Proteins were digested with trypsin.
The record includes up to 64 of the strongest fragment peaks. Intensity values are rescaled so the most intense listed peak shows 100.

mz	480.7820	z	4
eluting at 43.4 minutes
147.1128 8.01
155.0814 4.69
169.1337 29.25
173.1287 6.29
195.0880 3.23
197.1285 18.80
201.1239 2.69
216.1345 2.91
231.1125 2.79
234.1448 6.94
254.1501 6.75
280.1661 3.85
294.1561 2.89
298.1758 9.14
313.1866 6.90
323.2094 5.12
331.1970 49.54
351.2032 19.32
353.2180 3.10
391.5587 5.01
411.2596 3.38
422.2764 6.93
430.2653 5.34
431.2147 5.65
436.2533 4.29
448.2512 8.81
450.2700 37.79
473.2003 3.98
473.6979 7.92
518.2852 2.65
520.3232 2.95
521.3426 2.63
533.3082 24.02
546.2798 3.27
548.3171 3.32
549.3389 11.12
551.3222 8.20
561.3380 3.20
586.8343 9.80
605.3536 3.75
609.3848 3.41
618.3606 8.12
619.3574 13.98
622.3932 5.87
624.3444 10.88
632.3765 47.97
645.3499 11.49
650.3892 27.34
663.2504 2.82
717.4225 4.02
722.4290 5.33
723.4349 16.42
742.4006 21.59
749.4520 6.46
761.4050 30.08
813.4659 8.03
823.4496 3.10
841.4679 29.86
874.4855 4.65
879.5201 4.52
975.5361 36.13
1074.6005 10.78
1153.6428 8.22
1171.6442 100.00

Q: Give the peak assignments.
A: 147.1128 -> y1; 155.0814 -> internal-PG; 169.1337 -> a2; 173.1287 -> internal-VT-CO; 195.0880 -> internal-HG; 197.1285 -> b2; 201.1239 -> internal-VT; 216.1345 -> y2-H2O; 234.1448 -> y2; 254.1501 -> internal-PGV; 280.1661 -> internal-TVP-H2O; 294.1561 -> internal-GHV; 298.1758 -> internal-TVP; 313.1866 -> y3-H2O; 323.2094 -> a4; 331.1970 -> y3; 351.2032 -> b4; 353.2180 -> internal-PGVV; 411.2596 -> internal-PVTL; 422.2764 -> a5; 430.2653 -> y4; 431.2147 -> internal-HGHV; 450.2700 -> b5; 521.3426 -> a6; 548.3171 -> internal-PVTLH; 549.3389 -> b6; 551.3222 -> internal-PPGVVT; 622.3932 -> a7; 624.3444 -> y6; 632.3765 -> b7-H2O; 650.3892 -> b7; 749.4520 -> b8; 761.4050 -> y7; 874.4855 -> y8; 975.5361 -> y9; 1074.6005 -> y10; 1153.6428 -> y11-H2O; 1171.6442 -> y11

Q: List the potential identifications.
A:
#1 VPPGVVTVPVTLHGHVPSK, almost certain, 99%

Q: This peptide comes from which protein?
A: Uncharacterized protein (SMACR_09936, A0A8S8Z9M6), residues 349 to 367.